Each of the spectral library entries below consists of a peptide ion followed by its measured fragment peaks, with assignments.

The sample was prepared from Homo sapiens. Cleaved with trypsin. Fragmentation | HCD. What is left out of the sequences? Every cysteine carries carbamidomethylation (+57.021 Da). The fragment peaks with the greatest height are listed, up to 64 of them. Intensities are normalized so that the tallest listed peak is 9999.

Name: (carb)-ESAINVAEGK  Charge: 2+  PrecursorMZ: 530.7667
101.07 306
102.05 2037 (imm E)
115.05 179
115.09 223
120.08 550
129.10 573 (y1-H2O)
136.07 184
137.12 214
145.06 1974 (a1)
147.11 513 (y1)
155.13 354
157.10 191
157.13 180 (int. AI-CO)
163.09 255
173.06 2986 (b1)
175.12 254
185.13 328 (int. AI)
186.12 224 (y2-H2O)
191.08 239
199.07 236
201.12 220
204.13 929 (y2)
214.12 209 (int. NV)
219.15 698
225.12 174
226.16 226
228.13 458 (int. IN)
242.08 1341 (b2-H2O)
242.15 190
247.14 388
256.17 274
260.09 685 (b2)
260.20 298
272.16 217 (int. SAI)
276.13 242
284.15 784
285.12 296
285.15 9999
305.17 213
313.11 1489 (b3-H2O)
315.17 281 (y3-H2O)
331.12 969 (b3)
333.18 696 (y3)
337.19 183
355.20 180
365.71 214 (y7++)
385.69 389
404.21 1232 (y4)
435.74 213 (y9-H2O++)
444.21 214 (b4)
487.32 546
488.31 217
503.28 569 (y5)
513.31 247
600.30 206 (y6-NH3)
607.27 182
617.33 2517 (y6)
643.35 330
704.35 298
730.41 1693 (y7)
742.42 288
770.38 245
801.45 774 (y8)
888.48 2031 (y9)
P(correct): 99%

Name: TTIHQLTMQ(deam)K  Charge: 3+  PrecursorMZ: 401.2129
101.07 1310 (imm Q)
102.06 1363
104.05 1047 (imm M)
110.07 6895 (imm H)
112.08 806
116.07 464
120.08 4098
129.10 4586 (y1-H2O)
130.07 1326
130.09 7176 (y1-NH3)
136.08 1277
143.12 634
147.11 4395 (y1)
155.08 538
157.10 1646
158.09 725
159.08 1127
159.09 535
166.06 1487
173.13 741
175.11 2374 (a2)
175.12 9999
185.17 584
187.11 801
187.14 3023
197.13 493
199.18 3085
203.10 916 (b2)
209.10 996
215.14 508
217.08 568
223.16 748
227.18 1956
233.10 547
234.12 797
240.13 836
251.15 2372
258.14 1812 (y2-H2O)
260.20 467
266.12 1097
270.11 844
271.18 851
276.15 1277 (y2)
352.20 742 (int. TIH)
365.18 488
366.25 1549
379.21 995 (int. IHQ)
383.19 683
384.26 1912
407.20 1081 (y3)
426.21 982
443.73 6182 (y7++)
480.26 976 (int. TIHQ)
500.27 1122 (y8++)
508.24 1835 (y4)
550.79 816 (y9++)
575.32 774
621.33 1303 (y5)
625.29 587
731.38 612 (y6-H2O)
732.36 944 (y6-NH3)
740.38 1027
749.39 1989 (y6)
886.45 1510 (y7)
P(correct): 99%

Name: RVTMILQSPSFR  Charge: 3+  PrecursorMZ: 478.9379
110.07 190
120.08 326 (b2-NH3++)
129.10 290
130.09 115
131.12 236
136.08 111
147.11 154
157.10 228 (int. SP-CO)
158.09 152 (y1-NH3)
175.12 1244 (y1)
185.09 179 (int. SP)
188.10 123 (int. QS-CO)
199.18 117
199.38 119
202.68 119
208.06 611
216.10 172 (int. QS)
242.15 590 (int. LQ)
253.64 1634 (y4++)
288.15 200 (y5-H2O++)
305.16 240 (y2-NH3)
310.18 134
314.15 131
322.19 321 (y2)
352.18 679 (y6-H2O++)
357.23 767 (b3)
381.98 136
388.22 169
409.22 1506 (y3)
435.96 2231
436.22 310
444.24 233
452.22 200
454.97 1959
455.96 294
460.27 851 (a4)
461.12 784
464.96 1340
465.96 942
487.28 192
488.27 5312 (b4)
495.83 330
506.27 5214 (y4)
508.61 156
556.33 241
563.30 207
573.36 3637 (a5)
576.28 198 (y5-NH3)
593.31 5727 (y5)
599.42 243
601.35 9999 (b5)
685.34 156
686.32 875
686.44 1400 (a6)
703.35 1675 (y6-H2O)
704.34 1494 (y6-NH3)
714.44 2983 (b6)
721.37 3713 (y6)
776.93 155
814.49 176 (a7)
815.50 178 (a7 M+1)
816.44 188 (y7-H2O)
834.45 934 (y7)
842.49 758 (b7)
P(correct): 99%

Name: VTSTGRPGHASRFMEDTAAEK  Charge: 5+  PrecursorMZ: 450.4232
116.07 1341
128.11 1219
129.10 2228 (y1-H2O)
130.09 2174 (y1-NH3)
143.08 2050
147.11 2947 (y1)
161.09 3529
173.13 2173 (a2)
185.09 1796
189.09 2057
201.12 1378 (b2)
256.13 3282
258.15 1664 (y2-H2O)
276.16 863 (y2)
304.16 806
327.17 2088
347.20 1649 (y3)
364.03 943
398.21 1225
418.23 894 (y4)
432.22 2102
486.49 783
503.26 3069
503.74 817
503.99 811
508.50 1077
512.75 1511
513.00 2663
513.25 1631
518.25 1179
519.28 1525 (y5)
522.27 915
522.50 798
522.75 1643
523.00 861
529.25 1237
538.25 818
574.30 3651
620.63 4866 (y17+++)
642.80 841 (y11++)
645.33 2962
648.65 1088
654.32 9999 (y18+++)
657.65 959
671.32 1883
677.33 1042
677.66 1615
678.32 2610 (y12++)
679.32 906
683.33 6624 (y19+++)
721.84 1252
765.35 1470
794.38 789
806.87 1106
807.88 1178
815.88 1589
823.89 786 (y15++)
843.40 897
851.39 1017
857.39 878
886.92 1014
907.92 948
908.42 1433
951.93 916
P(correct): 98%

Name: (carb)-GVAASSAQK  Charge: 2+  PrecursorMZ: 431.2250
101.03 486 (b1)
101.07 401 (imm Q)
102.06 1038
114.06 2571
115.09 741 (int. AA-CO)
129.10 3613 (y1-H2O)
130.05 471
130.09 556 (y1-NH3)
136.08 839
137.12 687
143.08 871 (int. AA)
143.12 1384 (int. VA-CO)
145.06 509
147.11 1214 (y1)
148.06 468
155.08 413
155.13 805
157.10 1501
159.08 402 (int. AS)
169.10 445
171.11 1019 (int. VA)
172.11 2119 (a2)
175.07 522 (int. SS)
175.12 437
183.08 367
186.12 1643
189.09 510
200.10 9032 (b2)
203.07 334
208.95 3144
210.95 1526
214.12 743
228.13 581
229.08 855
230.11 429 (int. AAS)
254.11 335
257.16 427 (y2-H2O)
258.14 756 (y2-NH3)
271.14 4177 (b3)
275.17 1019 (y2)
299.14 323
318.18 372
318.92 457
320.92 874
322.67 396 (y7-H2O++)
329.19 1104
331.68 366 (y7++)
342.18 851 (b4)
346.21 786 (y3)
349.20 488
413.20 641
423.15 437
433.24 972 (y4)
458.23 547
520.27 4397 (y5)
545.27 1189
557.32 333
591.31 6562 (y6)
632.30 1012
645.32 333 (y7-NH3)
648.21 370
650.29 657
662.35 9999 (y7)
747.33 1220
P(correct): 99%